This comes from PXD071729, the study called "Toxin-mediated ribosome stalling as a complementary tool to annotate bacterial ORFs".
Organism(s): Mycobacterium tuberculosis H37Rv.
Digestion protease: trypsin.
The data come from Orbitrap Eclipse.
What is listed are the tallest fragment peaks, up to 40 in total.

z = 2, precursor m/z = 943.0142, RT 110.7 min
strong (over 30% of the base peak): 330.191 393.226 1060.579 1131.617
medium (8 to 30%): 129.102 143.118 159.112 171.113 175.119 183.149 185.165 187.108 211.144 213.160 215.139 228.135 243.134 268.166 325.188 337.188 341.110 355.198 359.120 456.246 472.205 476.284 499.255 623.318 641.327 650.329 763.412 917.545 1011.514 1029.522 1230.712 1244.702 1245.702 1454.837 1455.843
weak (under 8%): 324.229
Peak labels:
175.119 → y1 +R
393.226 → y3 +FA
650.329 → y6 +AAD
763.412 → y7 +L
1060.579 → y10 +PSI
1131.617 → y11 +A
1244.702 → y12 +I
1454.837 → y14 +PL
641.327 → b8
623.318 → b8-H2O
183.149 → internal PL-CO
211.144 → internal PL
268.166 → internal GPL
324.229 → internal PLI
325.188 → internal GGPL
1245.702 → y12 isotope
1455.843 → y14 isotope
Interpretation: AGSTGGPLIAPSILAADFAR
Estimated probability: 90%
Modifications: none
Explained intensity: 59%
Observed mass: 1884.014 Da